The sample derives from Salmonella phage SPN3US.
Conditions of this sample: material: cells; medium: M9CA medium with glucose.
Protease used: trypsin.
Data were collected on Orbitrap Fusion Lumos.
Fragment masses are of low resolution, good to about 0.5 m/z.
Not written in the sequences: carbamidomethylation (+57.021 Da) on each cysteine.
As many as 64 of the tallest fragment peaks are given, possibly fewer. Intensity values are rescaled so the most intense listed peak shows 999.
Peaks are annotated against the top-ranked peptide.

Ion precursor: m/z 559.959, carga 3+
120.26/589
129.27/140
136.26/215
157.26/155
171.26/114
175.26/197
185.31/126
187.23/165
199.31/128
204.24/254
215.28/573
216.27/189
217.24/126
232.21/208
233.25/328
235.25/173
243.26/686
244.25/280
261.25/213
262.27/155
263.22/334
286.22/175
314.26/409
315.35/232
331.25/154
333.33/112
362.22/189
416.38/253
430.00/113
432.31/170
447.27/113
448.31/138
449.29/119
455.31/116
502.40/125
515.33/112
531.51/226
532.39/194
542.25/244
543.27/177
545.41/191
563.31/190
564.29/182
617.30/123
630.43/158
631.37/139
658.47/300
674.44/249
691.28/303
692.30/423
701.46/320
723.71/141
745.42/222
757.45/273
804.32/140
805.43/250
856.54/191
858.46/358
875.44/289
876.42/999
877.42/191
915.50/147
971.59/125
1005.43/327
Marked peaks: imm(F) at 120.26, a(2) at 204.24, b(2) at 232.21, y(2)-17 at 286.22, b(3) at 331.25, y(3) at 416.38, y(4) at 531.51, y(5) at 630.43, y(12)^2+ at 674.44, y(6) at 701.46, y(8) at 915.50
Leading candidate: CAVGEVFDVAVDIRK
Certainty: 0.99
Chemical formula: C73H120N20O23S | Monoisotopic mass: 1676.8556 Da | Explained intensity: 18% | Bonds covered: 7 of 14 | Stretches of unproven order: C1-A2, G4-F7, D8-V9, I13-K15